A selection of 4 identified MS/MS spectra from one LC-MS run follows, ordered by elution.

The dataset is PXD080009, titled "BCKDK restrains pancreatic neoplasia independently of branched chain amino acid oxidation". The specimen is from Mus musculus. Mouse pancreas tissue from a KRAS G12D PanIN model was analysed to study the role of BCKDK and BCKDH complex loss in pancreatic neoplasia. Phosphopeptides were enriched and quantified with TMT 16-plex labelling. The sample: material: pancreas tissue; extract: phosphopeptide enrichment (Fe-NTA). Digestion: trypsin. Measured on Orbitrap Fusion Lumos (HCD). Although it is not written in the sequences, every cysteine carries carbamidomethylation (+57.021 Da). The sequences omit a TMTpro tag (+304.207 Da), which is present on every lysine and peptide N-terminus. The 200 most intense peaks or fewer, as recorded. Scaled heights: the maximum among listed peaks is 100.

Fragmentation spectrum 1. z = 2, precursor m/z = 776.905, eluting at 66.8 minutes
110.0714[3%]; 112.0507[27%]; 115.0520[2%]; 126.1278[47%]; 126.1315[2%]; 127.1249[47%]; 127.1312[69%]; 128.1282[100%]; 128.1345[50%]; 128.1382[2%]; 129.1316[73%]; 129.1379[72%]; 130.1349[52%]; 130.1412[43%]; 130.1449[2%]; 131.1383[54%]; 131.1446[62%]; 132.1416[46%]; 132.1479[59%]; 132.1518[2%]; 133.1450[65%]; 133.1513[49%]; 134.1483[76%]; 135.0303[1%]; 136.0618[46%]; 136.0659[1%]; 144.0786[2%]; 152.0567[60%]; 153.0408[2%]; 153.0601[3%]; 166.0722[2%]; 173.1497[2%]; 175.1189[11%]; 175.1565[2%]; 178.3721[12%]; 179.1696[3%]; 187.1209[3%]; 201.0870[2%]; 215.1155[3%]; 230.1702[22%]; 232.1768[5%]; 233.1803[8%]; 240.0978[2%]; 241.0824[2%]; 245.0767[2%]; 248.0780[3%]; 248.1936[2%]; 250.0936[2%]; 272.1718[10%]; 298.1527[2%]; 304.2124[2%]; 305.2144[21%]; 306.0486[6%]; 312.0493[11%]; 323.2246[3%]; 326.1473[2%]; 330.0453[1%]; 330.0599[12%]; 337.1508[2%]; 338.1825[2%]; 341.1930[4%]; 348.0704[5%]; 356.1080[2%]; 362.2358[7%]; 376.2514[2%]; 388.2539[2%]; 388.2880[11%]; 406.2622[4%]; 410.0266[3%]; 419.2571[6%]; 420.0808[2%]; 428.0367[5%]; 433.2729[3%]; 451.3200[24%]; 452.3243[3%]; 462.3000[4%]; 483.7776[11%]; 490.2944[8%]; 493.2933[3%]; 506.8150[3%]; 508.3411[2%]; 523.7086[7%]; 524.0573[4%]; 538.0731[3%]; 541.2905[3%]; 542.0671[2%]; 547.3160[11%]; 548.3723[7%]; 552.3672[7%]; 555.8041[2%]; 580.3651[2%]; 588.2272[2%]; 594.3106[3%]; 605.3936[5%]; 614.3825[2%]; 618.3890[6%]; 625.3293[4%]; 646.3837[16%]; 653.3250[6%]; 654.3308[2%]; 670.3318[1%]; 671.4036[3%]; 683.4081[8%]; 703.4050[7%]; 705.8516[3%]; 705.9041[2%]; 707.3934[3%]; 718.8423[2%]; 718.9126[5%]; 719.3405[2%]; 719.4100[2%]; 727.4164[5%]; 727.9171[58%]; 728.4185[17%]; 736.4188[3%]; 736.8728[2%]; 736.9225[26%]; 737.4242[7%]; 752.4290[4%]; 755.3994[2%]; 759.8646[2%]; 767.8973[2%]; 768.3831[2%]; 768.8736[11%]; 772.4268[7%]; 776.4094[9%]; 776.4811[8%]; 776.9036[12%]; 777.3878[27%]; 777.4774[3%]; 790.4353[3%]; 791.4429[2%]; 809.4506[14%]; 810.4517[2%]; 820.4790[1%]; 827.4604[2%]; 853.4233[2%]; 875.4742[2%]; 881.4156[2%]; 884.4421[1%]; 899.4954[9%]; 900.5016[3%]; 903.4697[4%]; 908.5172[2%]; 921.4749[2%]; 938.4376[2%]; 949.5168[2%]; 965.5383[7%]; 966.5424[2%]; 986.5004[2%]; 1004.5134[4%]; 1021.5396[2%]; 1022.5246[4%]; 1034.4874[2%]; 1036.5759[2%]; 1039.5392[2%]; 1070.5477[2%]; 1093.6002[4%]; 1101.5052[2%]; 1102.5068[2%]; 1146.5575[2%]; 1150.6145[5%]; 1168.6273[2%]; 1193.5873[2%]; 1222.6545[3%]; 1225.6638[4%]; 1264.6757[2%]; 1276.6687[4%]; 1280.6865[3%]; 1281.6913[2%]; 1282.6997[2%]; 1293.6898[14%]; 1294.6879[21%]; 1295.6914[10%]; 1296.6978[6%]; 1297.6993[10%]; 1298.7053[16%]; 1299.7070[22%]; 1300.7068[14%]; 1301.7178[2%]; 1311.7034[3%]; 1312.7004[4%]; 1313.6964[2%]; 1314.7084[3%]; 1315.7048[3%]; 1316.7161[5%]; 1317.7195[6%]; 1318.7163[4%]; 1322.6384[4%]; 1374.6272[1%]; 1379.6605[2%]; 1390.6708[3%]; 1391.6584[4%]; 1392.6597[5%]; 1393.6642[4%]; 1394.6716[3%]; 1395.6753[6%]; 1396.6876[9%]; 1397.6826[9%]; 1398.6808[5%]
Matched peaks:
y(1)+ +K	451.3200
y(2)+ +T	552.3672
y(3)+ +M	683.4081
b(1)+ +G	362.2358
b(2)+ +G	419.2571
b(3)+ +A	490.2944
b(4)+ +G	547.3160
b(5)+ +V	646.3837
b(6)+ +G	703.4050
y(4)-H3PO4+	752.4290
y(5)-H3PO4+	809.4506
y(6)-H3PO4+	908.5172
y(7)-H3PO4+	965.5383
y(8)-H3PO4+	1036.5759
y(9)-H3PO4+	1093.6002
b(7)-H3PO4+	772.4268
b(8)-H3PO4+	903.4697
b(9)-H3PO4+	1004.5134
a(3)+	462.3000
a(5)+	618.3890
p-H3PO4++	727.9171
p-H2O++	767.8973
p++	776.9036
cleaved tag	305.2144
reporter	126.1278
reporter	126.1315
reporter	127.1249
reporter	127.1312
reporter	128.1282
reporter	128.1345
reporter	128.1382
reporter	129.1316
reporter	129.1379
reporter	130.1349
reporter	130.1412
reporter	130.1449
reporter	131.1383
reporter	131.1446
reporter	132.1416
reporter	132.1479
reporter	132.1518
reporter	133.1450
reporter	133.1513
reporter	134.1483
y(1)+ isotope	452.3243
p-H3PO4++ isotope	728.4185
y(5)-H3PO4+ isotope	810.4517
y(7)-H3PO4+ isotope	966.5424
Top hit: GGAGVGS[Phospho]MTK - 0.99
Explained intensity: 60% | Order not shown by the fragments: none

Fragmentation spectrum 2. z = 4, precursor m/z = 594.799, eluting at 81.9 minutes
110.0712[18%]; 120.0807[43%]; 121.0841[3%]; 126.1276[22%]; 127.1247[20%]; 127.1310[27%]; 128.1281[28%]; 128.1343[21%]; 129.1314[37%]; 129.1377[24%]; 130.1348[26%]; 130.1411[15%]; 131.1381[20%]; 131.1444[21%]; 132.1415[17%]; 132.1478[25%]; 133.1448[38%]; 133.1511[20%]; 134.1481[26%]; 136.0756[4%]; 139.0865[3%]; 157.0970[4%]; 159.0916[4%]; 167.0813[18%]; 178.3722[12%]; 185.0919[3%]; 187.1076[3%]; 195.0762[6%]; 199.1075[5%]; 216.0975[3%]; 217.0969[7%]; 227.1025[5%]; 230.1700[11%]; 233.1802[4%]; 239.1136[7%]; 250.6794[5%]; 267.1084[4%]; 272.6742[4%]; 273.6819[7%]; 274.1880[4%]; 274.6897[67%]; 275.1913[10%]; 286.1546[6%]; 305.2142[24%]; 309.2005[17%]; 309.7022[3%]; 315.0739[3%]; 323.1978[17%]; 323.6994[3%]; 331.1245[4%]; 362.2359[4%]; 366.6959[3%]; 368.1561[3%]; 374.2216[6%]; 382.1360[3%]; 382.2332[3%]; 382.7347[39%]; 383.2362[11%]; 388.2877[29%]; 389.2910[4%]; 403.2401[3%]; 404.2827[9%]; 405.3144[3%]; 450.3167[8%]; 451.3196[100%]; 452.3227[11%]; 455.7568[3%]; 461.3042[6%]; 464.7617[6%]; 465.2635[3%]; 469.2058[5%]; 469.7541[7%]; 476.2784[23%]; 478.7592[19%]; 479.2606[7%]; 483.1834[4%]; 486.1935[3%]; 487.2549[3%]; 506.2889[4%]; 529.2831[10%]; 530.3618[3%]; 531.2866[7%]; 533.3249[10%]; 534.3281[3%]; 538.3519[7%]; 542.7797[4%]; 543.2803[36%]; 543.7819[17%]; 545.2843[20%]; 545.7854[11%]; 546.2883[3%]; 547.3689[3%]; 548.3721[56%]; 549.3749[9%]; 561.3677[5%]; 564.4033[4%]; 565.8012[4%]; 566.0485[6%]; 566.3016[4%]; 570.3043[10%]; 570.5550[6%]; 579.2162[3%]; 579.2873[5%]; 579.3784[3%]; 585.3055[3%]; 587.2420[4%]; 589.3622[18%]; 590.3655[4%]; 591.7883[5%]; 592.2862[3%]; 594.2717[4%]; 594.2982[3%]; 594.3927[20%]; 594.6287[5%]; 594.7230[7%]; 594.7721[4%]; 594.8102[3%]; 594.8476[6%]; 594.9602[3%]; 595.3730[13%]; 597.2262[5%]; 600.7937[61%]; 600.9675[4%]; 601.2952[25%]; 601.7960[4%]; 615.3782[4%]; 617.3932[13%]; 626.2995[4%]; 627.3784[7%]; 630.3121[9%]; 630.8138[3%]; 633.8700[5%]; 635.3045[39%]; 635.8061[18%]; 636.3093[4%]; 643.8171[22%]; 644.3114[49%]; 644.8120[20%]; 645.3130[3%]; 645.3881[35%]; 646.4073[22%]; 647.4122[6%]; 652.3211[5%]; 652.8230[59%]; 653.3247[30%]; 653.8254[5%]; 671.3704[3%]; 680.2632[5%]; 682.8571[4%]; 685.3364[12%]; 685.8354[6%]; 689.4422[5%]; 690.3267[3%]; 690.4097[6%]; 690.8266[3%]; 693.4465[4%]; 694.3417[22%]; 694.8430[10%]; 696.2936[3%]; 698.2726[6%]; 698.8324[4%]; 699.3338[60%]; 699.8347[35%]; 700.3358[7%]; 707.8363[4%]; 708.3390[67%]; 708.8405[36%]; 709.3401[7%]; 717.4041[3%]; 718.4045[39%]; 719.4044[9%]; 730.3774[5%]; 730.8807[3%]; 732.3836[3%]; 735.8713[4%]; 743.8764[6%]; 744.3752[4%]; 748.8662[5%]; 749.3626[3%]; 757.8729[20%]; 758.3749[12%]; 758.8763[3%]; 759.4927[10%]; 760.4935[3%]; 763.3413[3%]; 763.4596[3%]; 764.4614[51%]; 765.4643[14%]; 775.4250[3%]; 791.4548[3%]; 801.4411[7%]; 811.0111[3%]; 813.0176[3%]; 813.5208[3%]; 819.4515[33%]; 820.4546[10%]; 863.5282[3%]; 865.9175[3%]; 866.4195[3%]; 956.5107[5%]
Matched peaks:
y(1)+ +K	451.3196
y(2)+ +P	548.3721
y(2)++	274.6897
y(6)++	545.2843
b(1)+ +G	362.2359
b(2)+ +N	476.2784
b(3)+ +L	589.3622
b(4)+ +E	718.4045
b(5)+ +T	819.4515
b(6)+ +H	956.5107
b(6)++	478.7592
b(7)++ +E	543.2803
b(8)++ +D	600.7937
b(9)++ +S	644.3114
b(10)++ +Q	708.3390
b(11)++ +V	757.8729
y(2)-H2O+	530.3618
y(3)-H3PO4+	617.3932
y(3)-H3PO4++	309.2005
y(4)-H3PO4+	764.4614
y(4)-H3PO4++	382.7347
y(5)-H3PO4+	863.5282
y(10)-H3PO4++	730.3774
b(5)-H2O+	801.4411
b(6)-H2O++	469.7541
b(8)-H2O++	591.7883
b(9)-H2O++	635.3045
b(10)-H2O++	699.3338
b(11)-H2O++	748.8662
b(13)-H3PO4++	865.9175
a(3)+	561.3677
a(4)+	690.4097
a(5)+	791.4548
p-H3PO4++++	570.3043
SQ internal	216.0975
TH internal	239.1136
HE internal	267.1084
FS[Phospho] internal	315.0739
DSQ internal	331.1245
ETH internal	368.1561
HED internal	382.1360
THED internal	483.1834
immonium H	110.0712
immonium F	120.0807
cleaved tag	305.2142
reporter	126.1276
reporter	127.1247
reporter	127.1310
reporter	128.1281
reporter	128.1343
reporter	129.1314
reporter	129.1377
reporter	130.1348
reporter	130.1411
reporter	131.1381
reporter	131.1444
reporter	132.1415
reporter	132.1478
reporter	133.1448
reporter	133.1511
reporter	134.1481
immonium F isotope	121.0841
y(2)++ isotope	275.1913
y(3)-H3PO4++ isotope	309.7022
y(4)-H3PO4++ isotope	383.2362
y(1)+ isotope	452.3227
b(6)++ isotope	479.2606
b(7)++ isotope	543.7819
y(6)++ isotope	545.7854
y(6)++ 2nd isotope	546.2883
y(2)+ isotope	549.3749
p-H3PO4++++ isotope	570.5550
b(3)+ isotope	590.3655
b(8)-H2O++ isotope	592.2862
b(8)++ isotope	601.2952
b(8)++ 2nd isotope	601.7960
b(9)-H2O++ isotope	635.8061
b(9)-H2O++ 2nd isotope	636.3093
b(9)++ isotope	644.8120
b(9)++ 2nd isotope	645.3130
b(10)-H2O++ isotope	699.8347
b(10)-H2O++ 2nd isotope	700.3358
b(10)++ isotope	708.8405
b(10)++ 2nd isotope	709.3401
b(4)+ isotope	719.4044
y(10)-H3PO4++ isotope	730.8807
b(11)-H2O++ isotope	749.3626
b(11)++ isotope	758.3749
b(11)++ 2nd isotope	758.8763
y(4)-H3PO4+ isotope	765.4643
b(5)+ isotope	820.4546
b(13)-H3PO4++ isotope	866.4195
Top hit: GNLETHEDSQVFS[Phospho]PK - 0.99
Explained intensity: 70% | Order not shown by the fragments: F12-S13

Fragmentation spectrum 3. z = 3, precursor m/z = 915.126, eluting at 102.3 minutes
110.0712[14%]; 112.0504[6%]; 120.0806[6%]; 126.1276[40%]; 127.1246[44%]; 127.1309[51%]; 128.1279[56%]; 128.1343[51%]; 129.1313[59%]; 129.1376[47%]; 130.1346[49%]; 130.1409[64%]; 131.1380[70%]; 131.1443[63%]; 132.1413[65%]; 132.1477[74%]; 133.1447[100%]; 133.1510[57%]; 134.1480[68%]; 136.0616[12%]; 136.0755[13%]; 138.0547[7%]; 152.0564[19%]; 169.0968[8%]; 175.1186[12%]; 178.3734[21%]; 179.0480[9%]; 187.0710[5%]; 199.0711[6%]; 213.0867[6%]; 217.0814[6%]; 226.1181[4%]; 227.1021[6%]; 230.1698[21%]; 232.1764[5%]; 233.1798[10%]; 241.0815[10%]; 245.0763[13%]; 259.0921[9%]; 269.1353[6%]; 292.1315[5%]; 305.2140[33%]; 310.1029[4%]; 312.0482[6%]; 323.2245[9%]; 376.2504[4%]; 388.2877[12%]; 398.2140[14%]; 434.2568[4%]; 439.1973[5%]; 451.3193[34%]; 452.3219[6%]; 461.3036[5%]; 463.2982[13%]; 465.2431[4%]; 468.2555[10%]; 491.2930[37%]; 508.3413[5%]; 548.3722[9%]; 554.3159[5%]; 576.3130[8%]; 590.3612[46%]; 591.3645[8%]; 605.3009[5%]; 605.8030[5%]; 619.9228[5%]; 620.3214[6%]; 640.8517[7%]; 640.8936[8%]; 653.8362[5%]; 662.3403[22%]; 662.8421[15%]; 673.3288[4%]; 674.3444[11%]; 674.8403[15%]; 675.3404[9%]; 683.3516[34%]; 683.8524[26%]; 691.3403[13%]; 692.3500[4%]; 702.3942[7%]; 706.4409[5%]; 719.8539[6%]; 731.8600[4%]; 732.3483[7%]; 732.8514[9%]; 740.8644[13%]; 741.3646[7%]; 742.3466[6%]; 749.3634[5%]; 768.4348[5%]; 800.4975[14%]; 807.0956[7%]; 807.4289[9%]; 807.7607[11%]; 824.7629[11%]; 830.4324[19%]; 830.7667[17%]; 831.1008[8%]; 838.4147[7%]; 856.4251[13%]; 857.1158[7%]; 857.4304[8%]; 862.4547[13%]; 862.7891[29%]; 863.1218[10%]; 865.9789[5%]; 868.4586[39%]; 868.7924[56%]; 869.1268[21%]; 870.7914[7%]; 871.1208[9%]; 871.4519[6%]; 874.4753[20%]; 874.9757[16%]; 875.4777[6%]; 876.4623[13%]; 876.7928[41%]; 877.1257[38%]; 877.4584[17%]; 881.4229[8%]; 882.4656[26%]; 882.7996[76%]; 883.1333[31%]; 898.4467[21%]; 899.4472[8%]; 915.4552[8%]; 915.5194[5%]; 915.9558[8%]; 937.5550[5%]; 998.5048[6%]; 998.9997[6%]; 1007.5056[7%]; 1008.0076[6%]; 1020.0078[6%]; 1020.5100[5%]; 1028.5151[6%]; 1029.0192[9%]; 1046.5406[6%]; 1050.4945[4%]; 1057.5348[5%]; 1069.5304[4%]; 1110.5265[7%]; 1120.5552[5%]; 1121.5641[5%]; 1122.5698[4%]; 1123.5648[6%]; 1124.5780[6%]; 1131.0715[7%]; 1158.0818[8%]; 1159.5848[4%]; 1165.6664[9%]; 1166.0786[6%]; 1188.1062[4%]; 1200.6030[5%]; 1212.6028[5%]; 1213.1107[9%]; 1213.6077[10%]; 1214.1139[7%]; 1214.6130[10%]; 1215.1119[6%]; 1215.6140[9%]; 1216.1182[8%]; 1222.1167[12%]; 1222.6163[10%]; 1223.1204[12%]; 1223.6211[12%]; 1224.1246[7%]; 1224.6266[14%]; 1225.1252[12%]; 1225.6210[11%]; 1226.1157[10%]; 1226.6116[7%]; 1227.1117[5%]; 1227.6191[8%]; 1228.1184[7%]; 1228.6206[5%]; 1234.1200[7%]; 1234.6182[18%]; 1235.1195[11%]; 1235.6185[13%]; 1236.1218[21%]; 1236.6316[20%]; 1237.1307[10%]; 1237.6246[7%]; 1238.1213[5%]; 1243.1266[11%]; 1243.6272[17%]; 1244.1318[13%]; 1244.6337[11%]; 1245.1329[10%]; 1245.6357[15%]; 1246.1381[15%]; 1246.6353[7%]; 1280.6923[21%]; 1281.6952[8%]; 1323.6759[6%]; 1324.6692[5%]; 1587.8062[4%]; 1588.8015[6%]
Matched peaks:
y(1)+ +R	175.1186
b(1)+ +W	491.2930
b(2)+ +V	590.3612
b(4)+ +PL	800.4975
b(5)+ +H	937.5550
b(7)+ +LD	1165.6664
b(8)+ +D	1280.6923
b(8)++	640.8517
b(10)++ +VR	768.4348
b(12)++ +PD	874.4753
b(15)++ +SQE	1046.5406
y(4)-H3PO4+	398.2140
y(5)-H3PO4+	554.3159
y(6)-H3PO4+	683.3516
y(8)-H3PO4+	898.4467
y(10)-H3PO4+	1110.5265
y(13)-H3PO4++	740.8644
y(18)-H3PO4++	1028.5151
a(1)+	463.2982
p-H3PO4+++	882.4656
DVRP internal	468.2555
PLHLD internal	576.3130
PLHLDD internal	691.3403
immonium H	110.0712
cleaved tag	305.2140
reporter	126.1276
reporter	127.1246
reporter	127.1309
reporter	128.1279
reporter	128.1343
reporter	129.1313
reporter	129.1376
reporter	130.1346
reporter	130.1409
reporter	131.1380
reporter	131.1443
reporter	132.1413
reporter	132.1477
reporter	133.1447
reporter	133.1510
reporter	134.1480
b(2)+ isotope	591.3645
PLHLDD internal isotope	692.3500
y(13)-H3PO4++ isotope	741.3646
b(12)++ isotope	874.9757
b(12)++ 2nd isotope	875.4777
p-H3PO4+++ isotope	882.7996
p-H3PO4+++ 2nd isotope	883.1333
y(8)-H3PO4+ isotope	899.4472
y(18)-H3PO4++ isotope	1029.0192
b(8)+ isotope	1281.6952
Top hit: WVPLHLDDVRPDSQERPGS[Phospho]R - 0.95
Explained intensity: 51% | Order not shown by the fragments: P3-L4, L6-D7, V9-R10, P11-D12, S13-E15, R16-S19

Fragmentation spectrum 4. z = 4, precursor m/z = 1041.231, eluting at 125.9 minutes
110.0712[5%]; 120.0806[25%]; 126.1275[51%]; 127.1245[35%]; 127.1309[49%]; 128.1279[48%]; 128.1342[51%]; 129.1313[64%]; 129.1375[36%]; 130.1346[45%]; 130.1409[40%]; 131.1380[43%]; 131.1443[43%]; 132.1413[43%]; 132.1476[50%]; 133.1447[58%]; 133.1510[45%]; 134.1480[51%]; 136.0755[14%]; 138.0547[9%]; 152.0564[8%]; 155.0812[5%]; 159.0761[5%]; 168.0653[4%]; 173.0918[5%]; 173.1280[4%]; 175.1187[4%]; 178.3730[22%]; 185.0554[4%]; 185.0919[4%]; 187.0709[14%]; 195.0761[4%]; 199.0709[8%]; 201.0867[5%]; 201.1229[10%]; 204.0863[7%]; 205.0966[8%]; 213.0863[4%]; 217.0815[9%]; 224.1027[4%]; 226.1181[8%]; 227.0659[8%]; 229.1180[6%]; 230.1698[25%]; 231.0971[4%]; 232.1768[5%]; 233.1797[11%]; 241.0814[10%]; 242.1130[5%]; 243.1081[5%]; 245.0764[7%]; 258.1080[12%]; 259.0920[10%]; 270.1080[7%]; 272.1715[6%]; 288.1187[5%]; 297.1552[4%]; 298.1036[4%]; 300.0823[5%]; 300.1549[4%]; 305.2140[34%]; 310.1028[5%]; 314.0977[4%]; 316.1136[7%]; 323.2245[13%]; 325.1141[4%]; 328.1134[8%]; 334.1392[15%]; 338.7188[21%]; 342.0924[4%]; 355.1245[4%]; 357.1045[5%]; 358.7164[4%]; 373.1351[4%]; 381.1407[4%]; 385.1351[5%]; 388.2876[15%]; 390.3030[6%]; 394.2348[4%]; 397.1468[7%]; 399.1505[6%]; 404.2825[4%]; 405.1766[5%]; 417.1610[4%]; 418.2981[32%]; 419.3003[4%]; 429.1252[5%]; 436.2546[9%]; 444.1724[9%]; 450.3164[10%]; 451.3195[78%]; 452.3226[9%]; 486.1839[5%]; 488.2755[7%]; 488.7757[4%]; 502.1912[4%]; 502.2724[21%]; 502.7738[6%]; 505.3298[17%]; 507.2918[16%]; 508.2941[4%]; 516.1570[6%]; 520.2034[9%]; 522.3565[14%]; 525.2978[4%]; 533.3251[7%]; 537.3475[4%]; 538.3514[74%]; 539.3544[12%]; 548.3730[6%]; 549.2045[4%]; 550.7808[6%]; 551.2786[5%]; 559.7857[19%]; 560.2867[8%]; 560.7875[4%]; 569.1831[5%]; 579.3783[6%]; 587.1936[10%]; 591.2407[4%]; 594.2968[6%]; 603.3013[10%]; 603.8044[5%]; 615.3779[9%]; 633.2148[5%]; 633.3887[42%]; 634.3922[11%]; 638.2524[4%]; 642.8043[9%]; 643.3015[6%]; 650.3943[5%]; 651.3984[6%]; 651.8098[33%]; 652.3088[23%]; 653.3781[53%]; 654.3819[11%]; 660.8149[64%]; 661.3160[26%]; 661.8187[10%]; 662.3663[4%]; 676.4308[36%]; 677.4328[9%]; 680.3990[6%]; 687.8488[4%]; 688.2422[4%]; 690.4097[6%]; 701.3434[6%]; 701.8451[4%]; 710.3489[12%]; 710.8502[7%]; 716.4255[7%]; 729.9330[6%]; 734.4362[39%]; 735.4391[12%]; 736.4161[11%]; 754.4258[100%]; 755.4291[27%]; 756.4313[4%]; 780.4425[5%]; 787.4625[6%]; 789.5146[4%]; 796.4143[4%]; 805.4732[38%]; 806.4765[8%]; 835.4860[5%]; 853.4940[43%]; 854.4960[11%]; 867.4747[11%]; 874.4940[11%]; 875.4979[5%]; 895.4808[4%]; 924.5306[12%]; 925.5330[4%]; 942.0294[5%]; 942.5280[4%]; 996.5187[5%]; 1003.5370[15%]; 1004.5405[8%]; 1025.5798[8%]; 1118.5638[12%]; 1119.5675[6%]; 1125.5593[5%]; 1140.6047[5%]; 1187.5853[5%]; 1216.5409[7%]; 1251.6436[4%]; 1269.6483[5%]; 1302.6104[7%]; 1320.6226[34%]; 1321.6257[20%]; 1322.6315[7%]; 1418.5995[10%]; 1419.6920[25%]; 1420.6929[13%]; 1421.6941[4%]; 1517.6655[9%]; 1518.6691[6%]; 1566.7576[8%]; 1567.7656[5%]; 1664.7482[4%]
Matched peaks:
y(1)+ +K	451.3195
y(2)+ +S	538.3514
y(3)+ +D	653.3781
y(4)+ +T	754.4258
y(5)+ +V	853.4940
y(6)+ +A	924.5306
y(7)+ +T	1025.5798
y(8)+ +D	1140.6047
y(9)+ +E	1269.6483
b(1)+ +L	418.2981
b(2)+ +S	505.3298
b(3)+ +Q	633.3887
b(4)+ +T	734.4362
b(5)+ +A	805.4732
b(8)+ +S[Phospho]ED	1216.5409
b(10)+ +SD	1418.5995
b(11)+ +V	1517.6655
b(12)+ +F	1664.7482
y(4)-H2O+	736.4161
y(5)-H2O+	835.4860
y(9)-H2O+	1251.6436
b(3)-H2O+	615.3779
b(4)-H2O+	716.4255
b(5)-H2O+	787.4625
b(6)-H3PO4+	874.4940
b(7)-H3PO4+	1003.5370
b(8)-H3PO4+	1118.5638
b(10)-H3PO4+	1320.6226
b(11)-H3PO4+	1419.6920
b(12)-H3PO4+	1566.7576
a(1)+	390.3030
TA-H2O internal	155.0812
GT internal	159.0761
TA internal	173.0918
VT-CO internal	173.1280
GE internal	187.0709
DT-H2O internal	199.0709
EA internal	201.0867
VT internal	201.1229
FG internal	205.0966
DT internal	217.0815
ED-H2O internal	227.0659
QN internal	243.1081
ED internal	245.0764
GEA internal	258.1080
SAE-H2O internal	270.1080
SAE internal	288.1187
EAD-H2O internal	298.1036
DAI internal	300.1549
EAD internal	316.1136
FGE internal	334.1392
GEAD internal	373.1351
FGEA internal	405.1766
DSDV internal	417.1610
immonium F	120.0806
cleaved tag	305.2140
reporter	126.1275
reporter	127.1245
reporter	127.1309
reporter	128.1279
reporter	128.1342
reporter	129.1313
reporter	129.1375
reporter	130.1346
reporter	130.1409
reporter	131.1380
reporter	131.1443
reporter	132.1413
reporter	132.1476
reporter	133.1447
reporter	133.1510
reporter	134.1480
b(1)+ isotope	419.3003
y(1)+ isotope	452.3226
y(2)+ isotope	539.3544
b(3)+ isotope	634.3922
y(3)+ isotope	654.3819
b(4)+ isotope	735.4391
y(4)+ isotope	755.4291
y(4)+ 2nd isotope	756.4313
b(5)+ isotope	806.4765
y(5)+ isotope	854.4960
b(6)-H3PO4+ isotope	875.4979
y(6)+ isotope	925.5330
b(7)-H3PO4+ isotope	1004.5405
b(8)-H3PO4+ isotope	1119.5675
b(10)-H3PO4+ isotope	1321.6257
b(10)-H3PO4+ 2nd isotope	1322.6315
b(11)-H3PO4+ isotope	1420.6929
b(11)-H3PO4+ 2nd isotope	1421.6941
b(11)+ isotope	1518.6691
b(12)-H3PO4+ isotope	1567.7656
Top hit: LSQTAS[Phospho]EDSDVFGEADAIQNNGTSAEDTAVTDSK - 0.99
Explained intensity: 67% | Order not shown by the fragments: S6-D8, S9-D10, G13-A25